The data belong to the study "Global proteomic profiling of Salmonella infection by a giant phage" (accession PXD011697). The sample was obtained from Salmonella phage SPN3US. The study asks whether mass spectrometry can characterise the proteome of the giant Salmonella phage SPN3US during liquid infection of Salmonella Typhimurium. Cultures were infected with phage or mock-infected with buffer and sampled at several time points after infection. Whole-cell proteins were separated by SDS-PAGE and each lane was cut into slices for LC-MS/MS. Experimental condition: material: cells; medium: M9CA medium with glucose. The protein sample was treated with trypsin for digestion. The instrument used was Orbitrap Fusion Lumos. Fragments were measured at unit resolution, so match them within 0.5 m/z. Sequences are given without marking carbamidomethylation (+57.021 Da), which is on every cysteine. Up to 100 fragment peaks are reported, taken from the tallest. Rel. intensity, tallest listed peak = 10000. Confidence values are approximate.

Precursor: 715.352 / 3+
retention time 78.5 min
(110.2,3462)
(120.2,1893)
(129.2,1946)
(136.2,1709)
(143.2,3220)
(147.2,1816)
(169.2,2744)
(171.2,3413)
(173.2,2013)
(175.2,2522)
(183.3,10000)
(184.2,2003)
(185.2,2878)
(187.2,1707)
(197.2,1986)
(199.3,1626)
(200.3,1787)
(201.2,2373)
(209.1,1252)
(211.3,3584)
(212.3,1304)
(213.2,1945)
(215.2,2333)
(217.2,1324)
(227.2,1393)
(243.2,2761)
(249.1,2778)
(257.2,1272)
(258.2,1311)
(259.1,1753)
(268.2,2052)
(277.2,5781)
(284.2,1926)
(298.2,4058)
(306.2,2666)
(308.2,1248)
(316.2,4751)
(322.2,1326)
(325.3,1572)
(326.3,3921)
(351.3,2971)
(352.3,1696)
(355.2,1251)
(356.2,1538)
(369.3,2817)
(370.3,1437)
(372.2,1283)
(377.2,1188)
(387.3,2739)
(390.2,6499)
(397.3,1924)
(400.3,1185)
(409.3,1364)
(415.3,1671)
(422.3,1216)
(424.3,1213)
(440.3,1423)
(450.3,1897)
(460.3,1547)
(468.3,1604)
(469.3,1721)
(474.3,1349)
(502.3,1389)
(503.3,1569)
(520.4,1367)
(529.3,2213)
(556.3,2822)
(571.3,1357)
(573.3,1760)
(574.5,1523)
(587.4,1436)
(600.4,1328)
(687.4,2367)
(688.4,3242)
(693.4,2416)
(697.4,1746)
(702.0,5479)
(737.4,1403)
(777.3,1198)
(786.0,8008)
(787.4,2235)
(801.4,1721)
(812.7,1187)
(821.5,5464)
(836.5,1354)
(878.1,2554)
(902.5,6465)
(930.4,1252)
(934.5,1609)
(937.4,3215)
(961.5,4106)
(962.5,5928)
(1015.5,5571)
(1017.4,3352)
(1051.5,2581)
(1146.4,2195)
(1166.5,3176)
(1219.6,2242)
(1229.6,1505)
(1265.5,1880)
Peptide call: M[Oxidation]ELIAPAHVDNPFHFSFR, confident, 99%
Mods: oxidation on M1
Molecular formula: C99H142N26O26S
Intensity explained: 29%
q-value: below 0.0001
Precursor neutral mass: 2143.034 Da
Residues whose order the peaks leave open: M1-E2, P12-F13
Assignments: 175.2 = y1 | 322.2 = y2 | 409.3 = y3 | 556.3 = y4 | 693.4 = y5 | 937.4 = y7 | 469.3 = y7^2 | 1051.5 = y8 | 1166.5 = y9 | 1265.5 = y10 | 702.0 = y11^2 | 737.4 = y12^2 | 786.0 = y13^2 | 821.5 = y14^2 | 878.1 = y15^2 | 934.5 = y16^2 | 277.2 = b2 | 390.2 = b3 | 503.3 = b4 | 440.3 = b8^2 | 259.1 = b2-18 | 372.2 = b3-18 | 249.1 = a2 | 110.2 = imm. H